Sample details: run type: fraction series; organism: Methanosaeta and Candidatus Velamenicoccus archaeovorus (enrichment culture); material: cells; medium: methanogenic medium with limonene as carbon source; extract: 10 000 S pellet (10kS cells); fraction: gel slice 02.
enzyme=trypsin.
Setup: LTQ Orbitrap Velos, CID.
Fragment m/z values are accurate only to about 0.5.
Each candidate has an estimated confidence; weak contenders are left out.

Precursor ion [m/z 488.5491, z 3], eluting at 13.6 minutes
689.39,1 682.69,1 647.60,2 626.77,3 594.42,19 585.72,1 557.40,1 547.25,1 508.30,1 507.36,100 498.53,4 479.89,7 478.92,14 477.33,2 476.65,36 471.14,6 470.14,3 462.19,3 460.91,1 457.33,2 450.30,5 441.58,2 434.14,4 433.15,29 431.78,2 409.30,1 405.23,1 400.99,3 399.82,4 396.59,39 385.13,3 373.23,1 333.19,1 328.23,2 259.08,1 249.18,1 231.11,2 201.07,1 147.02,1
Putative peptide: EFC(+71.04)GGTHAQETGR
Probability correct: 0.99
Calculated mass: 1462.6259 Da | Measured neutral mass: 1462.625 Da
Assigned peaks: y10++ 507.36; y11+++ 396.59; b3-H2O 433.15; y11++ 594.42; y9++ 478.92; y8++ 450.30; b3-H2O iso1 434.14; y7++ 399.82; y4 462.19